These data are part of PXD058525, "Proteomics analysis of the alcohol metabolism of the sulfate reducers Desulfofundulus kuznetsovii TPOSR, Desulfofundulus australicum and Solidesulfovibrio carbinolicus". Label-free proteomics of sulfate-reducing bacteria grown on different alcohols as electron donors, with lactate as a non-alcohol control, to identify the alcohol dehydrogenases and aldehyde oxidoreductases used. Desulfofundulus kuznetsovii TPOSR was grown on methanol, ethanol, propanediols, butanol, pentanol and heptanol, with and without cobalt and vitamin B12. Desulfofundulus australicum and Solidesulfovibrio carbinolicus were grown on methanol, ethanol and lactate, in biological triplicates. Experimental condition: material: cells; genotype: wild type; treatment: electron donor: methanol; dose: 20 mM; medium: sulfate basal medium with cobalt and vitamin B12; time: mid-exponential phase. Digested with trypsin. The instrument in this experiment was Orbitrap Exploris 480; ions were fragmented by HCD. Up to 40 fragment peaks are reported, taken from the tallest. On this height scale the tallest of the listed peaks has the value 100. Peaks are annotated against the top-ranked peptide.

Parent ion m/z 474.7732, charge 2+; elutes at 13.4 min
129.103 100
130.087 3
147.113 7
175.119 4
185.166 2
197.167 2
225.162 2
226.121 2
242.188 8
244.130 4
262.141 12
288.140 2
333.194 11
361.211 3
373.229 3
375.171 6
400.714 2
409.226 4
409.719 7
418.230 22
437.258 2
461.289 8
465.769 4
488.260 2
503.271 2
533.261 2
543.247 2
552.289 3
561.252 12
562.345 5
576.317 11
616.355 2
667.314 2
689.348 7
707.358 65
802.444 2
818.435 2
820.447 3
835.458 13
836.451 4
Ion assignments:
147.113  y1 +K
333.194  y2 +W
461.289  y3 +K
576.317  y4 +D
707.358  y5 +M
835.458  y6 +K
418.230  y6 2+
242.188  b2 +LK
373.229  b3 +M
488.260  b4 +D
616.355  b5 +K
129.103  y1-H2O
130.087  y1-NH3
689.348  y5-H2O
818.435  y6-NH3
409.226  y6-H2O 2+
409.719  y6-NH3 2+
225.162  b2-NH3
465.769  precursor-H2O 2+
244.130  DK internal
375.171  KMD internal
503.271  KMDK internal
561.252  MDKW internal
Candidate: LKMDKWK
Match confidence: 0.99
Not ruled out: none in contention
Formula: C44H73N11O10S
Theoretical neutral mass: 947.5263 Da
Error: +5.9 ppm
Bonds covered: 6 of 6
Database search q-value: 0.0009
Source protein: Arginine biosynthesis bifunctional protein ArgJ (argJ, A0A4P6HY75)
Position in protein: 121-127
Measured neutral mass: 947.532 Da
Residues whose order the peaks leave open: none